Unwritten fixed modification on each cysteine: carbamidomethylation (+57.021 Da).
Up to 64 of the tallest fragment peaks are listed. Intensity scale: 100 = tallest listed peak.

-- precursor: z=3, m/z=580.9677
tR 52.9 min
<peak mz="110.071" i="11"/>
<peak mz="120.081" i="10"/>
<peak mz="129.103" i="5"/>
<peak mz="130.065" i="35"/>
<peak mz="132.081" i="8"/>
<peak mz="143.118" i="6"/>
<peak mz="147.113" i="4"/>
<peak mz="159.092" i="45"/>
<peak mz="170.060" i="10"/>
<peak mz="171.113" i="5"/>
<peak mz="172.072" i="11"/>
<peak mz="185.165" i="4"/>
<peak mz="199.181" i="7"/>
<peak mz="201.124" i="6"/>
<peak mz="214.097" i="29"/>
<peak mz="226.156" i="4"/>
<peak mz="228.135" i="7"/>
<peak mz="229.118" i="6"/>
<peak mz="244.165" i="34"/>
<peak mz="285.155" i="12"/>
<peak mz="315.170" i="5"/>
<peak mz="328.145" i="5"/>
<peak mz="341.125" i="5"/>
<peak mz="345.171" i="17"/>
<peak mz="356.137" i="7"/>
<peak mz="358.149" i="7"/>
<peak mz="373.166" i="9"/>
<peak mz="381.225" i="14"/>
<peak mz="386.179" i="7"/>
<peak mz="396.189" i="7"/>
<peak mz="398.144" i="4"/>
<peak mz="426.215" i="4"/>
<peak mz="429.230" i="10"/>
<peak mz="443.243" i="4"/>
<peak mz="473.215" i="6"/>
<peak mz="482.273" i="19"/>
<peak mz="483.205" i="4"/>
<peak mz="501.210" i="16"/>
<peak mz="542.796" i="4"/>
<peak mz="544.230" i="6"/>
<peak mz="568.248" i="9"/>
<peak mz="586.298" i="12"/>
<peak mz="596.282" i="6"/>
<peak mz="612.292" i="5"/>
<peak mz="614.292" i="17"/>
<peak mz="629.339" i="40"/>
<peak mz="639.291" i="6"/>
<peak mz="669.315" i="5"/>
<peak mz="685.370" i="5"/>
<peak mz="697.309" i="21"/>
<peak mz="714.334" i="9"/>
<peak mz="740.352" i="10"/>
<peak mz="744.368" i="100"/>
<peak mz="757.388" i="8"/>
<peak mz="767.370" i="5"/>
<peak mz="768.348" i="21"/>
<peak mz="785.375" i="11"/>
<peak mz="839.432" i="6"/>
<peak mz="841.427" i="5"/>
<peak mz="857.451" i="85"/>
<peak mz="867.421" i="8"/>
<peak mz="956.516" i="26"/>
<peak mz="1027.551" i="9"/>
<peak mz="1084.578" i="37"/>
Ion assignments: 147.113 [y(1)+] | 244.165 [y(2)+] | 381.225 [y(3)+] | 482.273 [y(4)+] | 629.339 [y(5)+] | 315.170 [y(5)++] | 744.368 [y(6)+] | 857.451 [y(7)+] | 429.230 [y(7)++] | 956.516 [y(8)+] | 1027.551 [y(9)+] | 1084.578 [y(10)+] | 542.796 [y(10)++] | 373.166 [b(2)+] | 544.230 [b(4)+] | 714.334 [b(6)+] | 785.375 [b(7)+] | 129.103 [y(1)-H2O+] | 226.156 [y(2)-H2O+] | 839.432 [y(7)-H2O+] | 697.309 [b(6)-NH3+] | 767.370 [b(7)-H2O+] | 768.348 [b(7)-NH3+] | 867.421 [b(8)-NH3+] | 345.171 [a(2)+] | 143.118 [internal GI-CO] | 171.113 [internal GI] | 172.072 [internal NG] | 201.124 [internal LD-CO] | 228.135 [internal GIG] | 229.118 [internal LD] | 285.155 [internal NGI] | 358.149 [internal WNG] | 386.179 [internal FTH] | 501.210 [internal DFTH] | 110.071 [immonium H] | 120.081 [immonium F] | 159.092 [immonium W]
Interpretation: WWNGIGAVLDFTHPK - 0.99
Modifications: none | Monoisotopic mass: 1739.8784 Da | Precursor mass error: +1.7 ppm | Backbone bonds with an ion: 12 of 14 | Precursor neutral mass: 1739.881 Da | Order not shown by the fragments: N3-G4

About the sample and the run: Fragmentation technique: HCD. Source: synthetic peptides.